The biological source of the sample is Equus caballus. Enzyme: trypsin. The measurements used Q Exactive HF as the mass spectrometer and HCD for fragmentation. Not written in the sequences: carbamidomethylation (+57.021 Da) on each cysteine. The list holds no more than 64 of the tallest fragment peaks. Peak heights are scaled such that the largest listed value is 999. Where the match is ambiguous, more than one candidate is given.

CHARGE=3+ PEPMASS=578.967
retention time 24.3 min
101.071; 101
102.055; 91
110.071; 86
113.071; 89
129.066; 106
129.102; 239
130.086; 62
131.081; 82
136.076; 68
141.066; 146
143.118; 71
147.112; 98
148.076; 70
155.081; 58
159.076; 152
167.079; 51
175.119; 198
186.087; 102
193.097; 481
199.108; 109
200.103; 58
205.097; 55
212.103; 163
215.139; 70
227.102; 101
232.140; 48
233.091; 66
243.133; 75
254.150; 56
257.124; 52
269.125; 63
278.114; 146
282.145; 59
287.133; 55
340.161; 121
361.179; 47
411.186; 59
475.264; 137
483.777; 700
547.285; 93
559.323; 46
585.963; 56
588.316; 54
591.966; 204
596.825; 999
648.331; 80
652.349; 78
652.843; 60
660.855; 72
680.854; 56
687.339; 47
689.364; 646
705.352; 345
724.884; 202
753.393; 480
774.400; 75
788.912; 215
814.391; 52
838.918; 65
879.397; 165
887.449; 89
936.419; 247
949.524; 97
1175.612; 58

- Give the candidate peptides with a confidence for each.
  GTAGAGQPEPGPRPTSVR (confidence 0.99)

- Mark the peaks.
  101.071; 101 imm Q
102.055; 91 imm E
110.071; 86 n/a
113.071; 89 n/a
129.066; 106 internal-AG
129.102; 239 n/a
130.086; 62 n/a
131.081; 82 a2
136.076; 68 n/a
141.066; 146 b2-H2O
143.118; 71 n/a
147.112; 98 n/a
148.076; 70 n/a
155.081; 58 internal-PG
159.076; 152 b2
167.079; 51 n/a
175.119; 198 y1
186.087; 102 internal-GQ
193.097; 481 n/a
199.108; 109 internal-PT
200.103; 58 internal-AGA
205.097; 55 n/a
212.103; 163 b3-H2O
215.139; 70 n/a
227.102; 101 internal-PE
232.140; 48 n/a
233.091; 66 n/a
243.133; 75 n/a
254.150; 56 n/a
257.124; 52 internal-AGQ
269.125; 63 b4-H2O
278.114; 146 n/a
282.145; 59 n/a
287.133; 55 b4
340.161; 121 b5-H2O
361.179; 47 n/a
411.186; 59 n/a
475.264; 137 y9-NH3²⁺
483.777; 700 y9²⁺
547.285; 93 n/a
559.323; 46 y5
585.963; 56 n/a
588.316; 54 y11-NH3²⁺
591.966; 204 n/a
596.825; 999 y11²⁺
648.331; 80 n/a
652.349; 78 n/a
652.843; 60 n/a
660.855; 72 y12²⁺
680.854; 56 y13-NH3²⁺
687.339; 47 n/a
689.364; 646 y13²⁺
705.352; 345 n/a
724.884; 202 y14²⁺
753.393; 480 y15²⁺
774.400; 75 n/a
788.912; 215 y16²⁺
814.391; 52 n/a
838.918; 65 n/a
879.397; 165 n/a
887.449; 89 n/a
936.419; 247 n/a
949.524; 97 y9-NH3
1175.612; 58 y11-NH3

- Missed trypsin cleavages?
  Zero missed sites.